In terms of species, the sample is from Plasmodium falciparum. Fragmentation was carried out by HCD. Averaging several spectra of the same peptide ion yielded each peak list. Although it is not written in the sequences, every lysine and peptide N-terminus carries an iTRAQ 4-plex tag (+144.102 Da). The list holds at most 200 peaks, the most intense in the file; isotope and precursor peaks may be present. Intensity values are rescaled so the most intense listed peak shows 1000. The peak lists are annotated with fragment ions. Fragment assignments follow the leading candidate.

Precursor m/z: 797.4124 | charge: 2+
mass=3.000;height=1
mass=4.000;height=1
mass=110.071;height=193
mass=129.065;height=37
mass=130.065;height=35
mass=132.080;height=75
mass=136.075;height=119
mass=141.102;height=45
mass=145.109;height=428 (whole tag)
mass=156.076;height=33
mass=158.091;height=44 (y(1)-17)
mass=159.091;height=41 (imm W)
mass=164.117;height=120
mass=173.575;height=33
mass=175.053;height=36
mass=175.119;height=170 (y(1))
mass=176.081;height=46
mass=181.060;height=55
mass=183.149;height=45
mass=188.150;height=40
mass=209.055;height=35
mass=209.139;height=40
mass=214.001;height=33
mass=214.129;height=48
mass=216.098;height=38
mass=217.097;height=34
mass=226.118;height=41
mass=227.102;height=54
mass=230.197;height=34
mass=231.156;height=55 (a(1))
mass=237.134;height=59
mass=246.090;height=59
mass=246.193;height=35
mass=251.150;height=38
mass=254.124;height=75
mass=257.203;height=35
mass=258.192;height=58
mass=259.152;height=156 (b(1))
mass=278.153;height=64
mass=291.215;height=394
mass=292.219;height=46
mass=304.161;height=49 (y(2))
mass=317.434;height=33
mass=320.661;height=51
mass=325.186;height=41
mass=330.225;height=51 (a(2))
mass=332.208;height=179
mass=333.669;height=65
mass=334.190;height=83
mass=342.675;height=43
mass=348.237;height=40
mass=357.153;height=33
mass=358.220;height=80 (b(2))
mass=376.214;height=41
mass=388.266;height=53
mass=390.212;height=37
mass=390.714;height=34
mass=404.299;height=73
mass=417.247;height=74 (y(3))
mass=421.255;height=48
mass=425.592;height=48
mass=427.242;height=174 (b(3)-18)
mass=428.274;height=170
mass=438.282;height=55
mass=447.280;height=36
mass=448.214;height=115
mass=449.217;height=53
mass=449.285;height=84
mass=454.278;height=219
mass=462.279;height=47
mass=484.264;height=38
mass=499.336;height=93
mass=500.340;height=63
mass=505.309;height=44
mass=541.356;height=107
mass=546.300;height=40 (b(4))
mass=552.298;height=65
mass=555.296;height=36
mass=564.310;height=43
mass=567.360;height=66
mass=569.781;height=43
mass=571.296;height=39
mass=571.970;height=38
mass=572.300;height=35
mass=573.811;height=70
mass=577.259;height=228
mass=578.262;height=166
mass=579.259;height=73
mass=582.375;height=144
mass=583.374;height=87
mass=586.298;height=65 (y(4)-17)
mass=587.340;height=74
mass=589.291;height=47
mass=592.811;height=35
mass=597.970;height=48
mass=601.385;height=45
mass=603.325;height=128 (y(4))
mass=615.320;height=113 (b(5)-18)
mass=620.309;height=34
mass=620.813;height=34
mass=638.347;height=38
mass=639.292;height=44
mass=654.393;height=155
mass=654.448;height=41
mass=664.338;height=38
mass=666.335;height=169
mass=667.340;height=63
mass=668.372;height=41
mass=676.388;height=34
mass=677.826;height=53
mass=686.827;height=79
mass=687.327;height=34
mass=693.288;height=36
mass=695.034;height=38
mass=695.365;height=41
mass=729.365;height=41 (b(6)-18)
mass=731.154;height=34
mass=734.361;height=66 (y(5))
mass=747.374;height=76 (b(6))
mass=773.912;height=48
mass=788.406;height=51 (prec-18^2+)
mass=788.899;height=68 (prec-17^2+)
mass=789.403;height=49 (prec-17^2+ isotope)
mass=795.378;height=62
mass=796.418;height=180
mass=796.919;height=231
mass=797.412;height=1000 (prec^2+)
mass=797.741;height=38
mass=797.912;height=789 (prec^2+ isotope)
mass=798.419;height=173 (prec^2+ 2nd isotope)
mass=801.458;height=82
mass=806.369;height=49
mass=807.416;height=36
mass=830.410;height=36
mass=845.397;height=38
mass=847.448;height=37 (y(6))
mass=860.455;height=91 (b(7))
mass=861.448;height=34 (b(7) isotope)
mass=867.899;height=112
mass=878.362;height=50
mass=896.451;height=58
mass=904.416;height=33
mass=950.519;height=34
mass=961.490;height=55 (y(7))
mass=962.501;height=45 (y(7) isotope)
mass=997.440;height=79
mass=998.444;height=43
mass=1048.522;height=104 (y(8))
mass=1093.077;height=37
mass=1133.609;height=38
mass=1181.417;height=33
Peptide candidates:
1. NVSTSNLMWLER - confident, 99%
Mods: only the fixed ones | Bonds covered: 10 of 11 | Order taken from the database: S3-T4